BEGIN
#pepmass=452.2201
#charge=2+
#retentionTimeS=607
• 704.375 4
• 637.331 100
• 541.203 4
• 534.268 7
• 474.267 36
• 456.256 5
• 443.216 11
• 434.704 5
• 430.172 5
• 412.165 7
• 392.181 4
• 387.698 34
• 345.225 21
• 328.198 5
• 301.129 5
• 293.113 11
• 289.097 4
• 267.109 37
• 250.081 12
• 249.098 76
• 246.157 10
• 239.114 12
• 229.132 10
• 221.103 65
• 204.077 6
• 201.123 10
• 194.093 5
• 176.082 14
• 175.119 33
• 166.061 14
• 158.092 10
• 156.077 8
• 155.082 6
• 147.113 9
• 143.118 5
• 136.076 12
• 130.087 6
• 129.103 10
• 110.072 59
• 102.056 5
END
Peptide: EHYEVAR
Est. probability: 99%
Modifications: none
Chemical formula: C39H58N12O13
Bonds covered: 6 of 6
Precursor neutral mass: 902.426 Da
Ions assigned: 102.056 = a1+, 110.072 = imm(H), 136.076 = imm(Y), 158.092 = y1-NH3+, 175.119 = y1+, 229.132 = y2-NH3+, 239.114 = a2+, 246.157 = y2+, 249.098 = b2-H2O+, 267.109 = b2+, 293.113 = int. YE, 301.129 = int. HY, 328.198 = y3-NH3+, 345.225 = y3+, 387.698 = y6++, 392.181 = int. YEV, 412.165 = b3-H2O+, 430.172 = b3+, 443.216 = precursor-H2O++, 456.256 = y4-H2O+, 474.267 = y4+, 541.203 = b4-H2O+, 637.331 = y5+

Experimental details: Digestion of the proteins employed trypsin. Instrument = Q Exactive HF; fragmentation = HCD.